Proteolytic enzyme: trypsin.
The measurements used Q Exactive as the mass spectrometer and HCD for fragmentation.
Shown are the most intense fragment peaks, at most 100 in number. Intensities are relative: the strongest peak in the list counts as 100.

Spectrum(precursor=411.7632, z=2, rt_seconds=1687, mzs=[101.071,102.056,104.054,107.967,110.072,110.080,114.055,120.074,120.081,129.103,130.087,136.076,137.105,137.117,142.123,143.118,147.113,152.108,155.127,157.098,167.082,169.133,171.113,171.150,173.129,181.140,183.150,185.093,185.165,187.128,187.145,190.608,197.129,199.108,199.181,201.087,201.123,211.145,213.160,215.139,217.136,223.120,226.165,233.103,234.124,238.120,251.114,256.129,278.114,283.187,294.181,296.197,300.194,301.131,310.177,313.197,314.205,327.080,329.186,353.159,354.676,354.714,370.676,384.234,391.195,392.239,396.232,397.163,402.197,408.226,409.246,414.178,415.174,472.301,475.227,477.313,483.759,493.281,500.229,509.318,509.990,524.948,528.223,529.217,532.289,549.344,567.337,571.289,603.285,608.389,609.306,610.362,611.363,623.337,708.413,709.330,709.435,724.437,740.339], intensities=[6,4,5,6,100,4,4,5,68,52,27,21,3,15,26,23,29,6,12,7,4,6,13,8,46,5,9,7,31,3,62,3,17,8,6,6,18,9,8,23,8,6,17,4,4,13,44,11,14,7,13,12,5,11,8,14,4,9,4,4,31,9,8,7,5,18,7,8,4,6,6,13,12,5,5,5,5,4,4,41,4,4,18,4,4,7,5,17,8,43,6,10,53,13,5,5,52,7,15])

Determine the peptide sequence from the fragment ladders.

The neutral mass is 821.512 Da for the 2+ precursor at m/z 411.7632.

y ions, from the C-terminus, starting at water plus a proton (19.018):
y1 155.127: +136.109 = K(+8.01)
y2 226.165: +71.038 = A
y3 313.197: +87.032 = S
y5 509.318: +196.121 = tentatively P + V, order unknown
y6 608.389: +99.071 = V
y7 709.435: +101.046 = T
What is left from the last y ion to MH+: 113.08 = L/I

Stepping through the b ions from the N-terminus, beginning from a proton (1.007):
b2 215.139: +214.132 = tentatively L/I + T, order unknown
b3 314.205: +99.066 = V

Sequence with mass gaps: LTV{196.121}SAK(+8). I and L are not distinguished.

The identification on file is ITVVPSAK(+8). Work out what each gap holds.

VP weighs 196.121, for the gap of 196.121.
Peptide mass: 821.510 Da (calculated).

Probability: 99%
Peaks accounted for: 155.127 (y1), 226.165 (y2), 313.197 (y3), 509.318 (y5), 608.389 (y6), 709.435 (y7), 215.139 (b2), 314.205 (b3), 137.117 (y1-H2O), 392.239 (y4-H2O), 197.129 (b2-H2O), 296.197 (b3-H2O), 187.145 (a2), 238.120 (int(PSA-H2O)), 256.129 (int(PSA)), 300.194 (int(TVV))